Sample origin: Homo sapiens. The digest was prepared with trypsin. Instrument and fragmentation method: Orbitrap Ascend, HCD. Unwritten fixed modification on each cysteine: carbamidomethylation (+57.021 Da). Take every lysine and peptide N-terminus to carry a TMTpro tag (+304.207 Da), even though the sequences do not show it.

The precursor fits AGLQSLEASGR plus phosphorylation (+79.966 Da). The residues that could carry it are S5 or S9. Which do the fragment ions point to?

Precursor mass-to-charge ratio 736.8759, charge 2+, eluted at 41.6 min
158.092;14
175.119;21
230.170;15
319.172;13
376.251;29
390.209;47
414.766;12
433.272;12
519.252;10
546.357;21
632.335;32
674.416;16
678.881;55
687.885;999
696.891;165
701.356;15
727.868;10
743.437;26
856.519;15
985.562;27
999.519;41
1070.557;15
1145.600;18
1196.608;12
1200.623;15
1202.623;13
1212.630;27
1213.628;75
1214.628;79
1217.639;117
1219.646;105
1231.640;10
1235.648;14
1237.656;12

The site is S5, that is, AGLQS[+79.9663]LEASGR. Judged by y3 at 319.172, y4 at 390.209 and y6 at 632.335, the fit is to S5 and not to S9.

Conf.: near certain
Fragment matches: 158.092 y1-NH3, 175.119 y1, 319.172 y3, 376.251 b1, 390.209 y4, 433.272 b2, 519.252 y5, 546.357 b3, 632.335 y6, 674.416 b4, 687.885 precursor-H3PO4²⁺, 701.356 y7-H3PO4, 727.868 precursor-H2O²⁺, 743.437 b5-H3PO4, 856.519 b6-H3PO4, 985.562 b7-H3PO4, 999.519 y10-H3PO4